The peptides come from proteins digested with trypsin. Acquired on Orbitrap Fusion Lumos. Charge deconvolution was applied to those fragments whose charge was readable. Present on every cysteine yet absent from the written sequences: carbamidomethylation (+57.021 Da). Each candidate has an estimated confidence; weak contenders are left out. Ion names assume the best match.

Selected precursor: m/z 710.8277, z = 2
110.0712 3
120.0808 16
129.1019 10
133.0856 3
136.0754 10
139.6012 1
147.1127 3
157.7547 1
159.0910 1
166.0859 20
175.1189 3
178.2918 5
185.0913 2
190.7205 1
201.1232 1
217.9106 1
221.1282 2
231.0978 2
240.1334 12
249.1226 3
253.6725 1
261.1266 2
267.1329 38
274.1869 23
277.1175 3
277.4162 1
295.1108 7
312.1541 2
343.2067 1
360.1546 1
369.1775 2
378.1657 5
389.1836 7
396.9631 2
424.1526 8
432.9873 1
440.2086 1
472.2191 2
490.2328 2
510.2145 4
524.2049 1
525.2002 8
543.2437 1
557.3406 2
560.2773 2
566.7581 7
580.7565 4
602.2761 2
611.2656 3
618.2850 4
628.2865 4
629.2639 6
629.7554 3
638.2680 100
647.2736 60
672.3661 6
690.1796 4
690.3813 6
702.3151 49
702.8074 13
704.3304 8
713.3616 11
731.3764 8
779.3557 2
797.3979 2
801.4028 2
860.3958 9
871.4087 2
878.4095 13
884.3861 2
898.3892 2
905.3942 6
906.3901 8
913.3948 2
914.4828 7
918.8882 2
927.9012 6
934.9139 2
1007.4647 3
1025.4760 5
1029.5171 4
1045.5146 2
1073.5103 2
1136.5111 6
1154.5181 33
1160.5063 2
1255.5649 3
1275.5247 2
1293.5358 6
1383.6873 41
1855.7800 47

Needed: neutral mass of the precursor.
1419.641 Da = 2 × (m/z − 1.00728).

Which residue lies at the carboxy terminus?
Phenylalanine (F)

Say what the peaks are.
m/z 702.32: parent-NH3++
m/z 267.13: y2+
m/z 1154.52: b9+
m/z 166.09: y1+
m/z 120.08: F immonium
m/z 878.41: b7+
m/z 240.13: b2-H2O+
m/z 713.36: b6-H2O+
m/z 860.40: b7-H2O+
m/z 424.15: internal-M(+15.99)FE
m/z 731.38: b6+
m/z 525.20: internal-M(+15.99)FET
m/z 389.18: b3+
m/z 1136.51: b9-H2O+
m/z 378.17: y3-H2O+
m/z 1025.48: b8+
m/z 618.29: b5+
m/z 628.29: b10++
m/z 1007.46: b8-H2O+
m/z 1255.56: b10+
m/z 249.12: y2-H2O+
m/z 490.23: b4+
m/z 472.22: b4-H2O+
m/z 543.24: y4+

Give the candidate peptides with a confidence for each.
EKMTQIM(+15.99)FETF (99%)

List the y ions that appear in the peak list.
y1, y2 and y4.

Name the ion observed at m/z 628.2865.
mz=628.2865; ion=b10++; description=the first 10 residues (EKMTQIMFET), charge 2+

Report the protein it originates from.
Actin, cytoplasmic 2 (Actg1, P63260), residues 117 to 127; number of other genes with the same peptide: 6.